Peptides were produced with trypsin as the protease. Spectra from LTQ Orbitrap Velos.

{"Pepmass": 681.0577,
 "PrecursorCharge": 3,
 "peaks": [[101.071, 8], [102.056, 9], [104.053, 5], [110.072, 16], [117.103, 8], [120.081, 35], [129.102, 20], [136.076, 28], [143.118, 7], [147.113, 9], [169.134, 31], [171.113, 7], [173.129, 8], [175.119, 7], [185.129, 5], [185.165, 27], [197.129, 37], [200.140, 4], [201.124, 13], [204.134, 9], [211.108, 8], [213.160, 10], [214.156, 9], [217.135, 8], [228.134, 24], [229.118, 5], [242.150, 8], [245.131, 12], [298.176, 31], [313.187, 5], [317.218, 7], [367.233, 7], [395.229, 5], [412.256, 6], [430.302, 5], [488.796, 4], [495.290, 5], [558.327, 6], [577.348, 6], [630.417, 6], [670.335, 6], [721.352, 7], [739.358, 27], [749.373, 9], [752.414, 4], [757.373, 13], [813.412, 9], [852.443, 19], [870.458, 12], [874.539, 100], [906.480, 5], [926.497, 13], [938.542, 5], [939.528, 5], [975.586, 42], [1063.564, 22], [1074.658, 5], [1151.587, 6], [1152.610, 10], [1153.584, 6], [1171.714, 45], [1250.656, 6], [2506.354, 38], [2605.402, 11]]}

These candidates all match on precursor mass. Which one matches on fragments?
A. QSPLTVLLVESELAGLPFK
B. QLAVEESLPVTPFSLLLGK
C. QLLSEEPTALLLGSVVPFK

Best fit: B

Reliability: very strong
Assigned peaks: 101.071 a1 | 102.056 imm. E | 120.081 imm. F | 129.102 y1-H2O | 143.118 int AV-CO | 147.113 y1 | 169.134 int PV-CO | 171.113 int AV | 173.129 int SL-CO | 185.129 int LA | 197.129 int PV | 201.124 int SL | 204.134 y2 | 211.108 int VE-H2O | 214.156 a2 | 217.135 int PF-CO | 229.118 int VE | 242.150 b2 | 245.131 int PF | 298.176 int SLP | 313.187 b3 | 317.218 y3 | 395.229 b4-NH3 | 412.256 b4 | 430.302 y4 | 558.327 int PFSLL | 577.348 y11-H2O++ | 630.417 y6 | 670.335 b6 | 739.358 b7-H2O | 757.373 b7 | 852.443 b8-H2O | 870.458 b8 | 874.539 y8 | 975.586 y9 | 1074.658 y10 | 1171.714 y11